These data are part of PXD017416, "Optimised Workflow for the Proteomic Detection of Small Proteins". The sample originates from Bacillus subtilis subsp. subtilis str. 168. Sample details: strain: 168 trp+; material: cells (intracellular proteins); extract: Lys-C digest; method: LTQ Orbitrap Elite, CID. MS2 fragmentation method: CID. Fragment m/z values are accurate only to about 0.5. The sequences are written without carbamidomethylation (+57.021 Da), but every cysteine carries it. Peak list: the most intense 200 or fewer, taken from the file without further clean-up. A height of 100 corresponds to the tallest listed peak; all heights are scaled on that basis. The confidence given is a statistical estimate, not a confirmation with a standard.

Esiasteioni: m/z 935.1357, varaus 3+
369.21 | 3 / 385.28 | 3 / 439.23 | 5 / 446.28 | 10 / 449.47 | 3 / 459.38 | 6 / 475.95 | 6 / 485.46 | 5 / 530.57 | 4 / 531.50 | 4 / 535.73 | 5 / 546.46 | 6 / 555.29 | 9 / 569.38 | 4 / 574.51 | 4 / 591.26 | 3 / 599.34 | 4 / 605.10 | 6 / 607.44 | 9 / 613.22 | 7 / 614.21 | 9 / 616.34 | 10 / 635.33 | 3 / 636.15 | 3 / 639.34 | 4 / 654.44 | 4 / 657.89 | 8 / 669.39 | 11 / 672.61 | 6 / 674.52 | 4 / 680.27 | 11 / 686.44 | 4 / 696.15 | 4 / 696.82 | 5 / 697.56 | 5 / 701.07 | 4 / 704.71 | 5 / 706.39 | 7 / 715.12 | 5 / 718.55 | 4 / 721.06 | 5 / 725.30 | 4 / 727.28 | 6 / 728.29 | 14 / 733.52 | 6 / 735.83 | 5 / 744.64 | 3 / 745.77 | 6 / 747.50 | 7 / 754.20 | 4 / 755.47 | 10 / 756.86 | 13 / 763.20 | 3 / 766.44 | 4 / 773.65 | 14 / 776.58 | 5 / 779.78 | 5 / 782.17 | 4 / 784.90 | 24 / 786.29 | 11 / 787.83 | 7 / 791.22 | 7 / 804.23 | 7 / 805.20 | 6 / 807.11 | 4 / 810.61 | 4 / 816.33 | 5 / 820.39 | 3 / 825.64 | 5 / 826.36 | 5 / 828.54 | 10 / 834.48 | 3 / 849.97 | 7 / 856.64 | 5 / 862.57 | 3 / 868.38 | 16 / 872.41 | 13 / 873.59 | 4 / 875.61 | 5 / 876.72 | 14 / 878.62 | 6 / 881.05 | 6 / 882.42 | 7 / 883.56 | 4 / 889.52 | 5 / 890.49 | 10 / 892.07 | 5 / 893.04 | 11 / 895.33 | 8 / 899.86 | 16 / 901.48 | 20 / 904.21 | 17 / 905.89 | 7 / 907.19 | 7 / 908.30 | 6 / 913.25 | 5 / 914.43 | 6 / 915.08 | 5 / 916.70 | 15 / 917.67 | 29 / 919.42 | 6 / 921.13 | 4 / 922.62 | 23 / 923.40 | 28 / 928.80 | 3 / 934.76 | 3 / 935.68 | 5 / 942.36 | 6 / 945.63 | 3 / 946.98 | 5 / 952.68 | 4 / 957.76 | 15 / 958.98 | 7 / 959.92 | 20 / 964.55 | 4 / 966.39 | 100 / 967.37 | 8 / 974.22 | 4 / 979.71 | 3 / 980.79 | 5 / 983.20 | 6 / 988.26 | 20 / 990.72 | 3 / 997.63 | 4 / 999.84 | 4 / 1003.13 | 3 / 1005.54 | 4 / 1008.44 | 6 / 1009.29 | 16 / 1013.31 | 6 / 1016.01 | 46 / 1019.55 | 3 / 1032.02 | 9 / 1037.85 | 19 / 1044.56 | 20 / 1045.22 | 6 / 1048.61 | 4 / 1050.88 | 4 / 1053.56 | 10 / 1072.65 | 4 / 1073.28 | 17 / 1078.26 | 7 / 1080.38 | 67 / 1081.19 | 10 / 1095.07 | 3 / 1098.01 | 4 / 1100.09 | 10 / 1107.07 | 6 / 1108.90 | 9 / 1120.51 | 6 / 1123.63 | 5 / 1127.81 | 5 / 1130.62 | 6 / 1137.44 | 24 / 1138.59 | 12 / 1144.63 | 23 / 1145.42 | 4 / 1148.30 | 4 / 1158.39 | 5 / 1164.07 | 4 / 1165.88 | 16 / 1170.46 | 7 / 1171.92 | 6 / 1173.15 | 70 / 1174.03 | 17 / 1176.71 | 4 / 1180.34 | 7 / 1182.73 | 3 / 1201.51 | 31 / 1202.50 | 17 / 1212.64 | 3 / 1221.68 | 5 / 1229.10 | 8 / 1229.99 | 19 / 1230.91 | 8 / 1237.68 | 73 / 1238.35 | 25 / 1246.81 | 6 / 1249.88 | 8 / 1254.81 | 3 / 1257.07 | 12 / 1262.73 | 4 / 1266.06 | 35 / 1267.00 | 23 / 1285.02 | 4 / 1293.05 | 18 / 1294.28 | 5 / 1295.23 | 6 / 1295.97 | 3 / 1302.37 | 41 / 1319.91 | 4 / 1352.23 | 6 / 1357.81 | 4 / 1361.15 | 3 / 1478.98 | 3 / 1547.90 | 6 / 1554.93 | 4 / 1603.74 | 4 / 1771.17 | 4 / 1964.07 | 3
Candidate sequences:
1) SLEEGQEVSFEIVEGN[Deamidated]RGPQASNVVK | 0.65
2) SLEEGQEVSFEIVEGNRGPQ[Deamidated]ASNVVK | 0.15
3) SLEEGQEVSFEIVEGNRGPQASN[Deamidated]VVK | 0.05
The peaks do not settle the modification site.
Precursor neutral mass: 2802.385 Da
Fragment assignments, taking the likeliest candidate: [(966.39, "y18++"), (1237.68, "y23++"), (1173.15, "y22++ or b22++"), (1080.38, "y20++"), (1016.01, "y19++"), (1302.37, "y24++"), (923.40, "y17++"), (784.90, "y15++"), (1144.63, "y21++"), (1229.99, "b23++"), (728.29, "y14++ or y7-NH3"), (872.41, "b8"), (546.46, "y5"), (873.59, "b8 M+1")]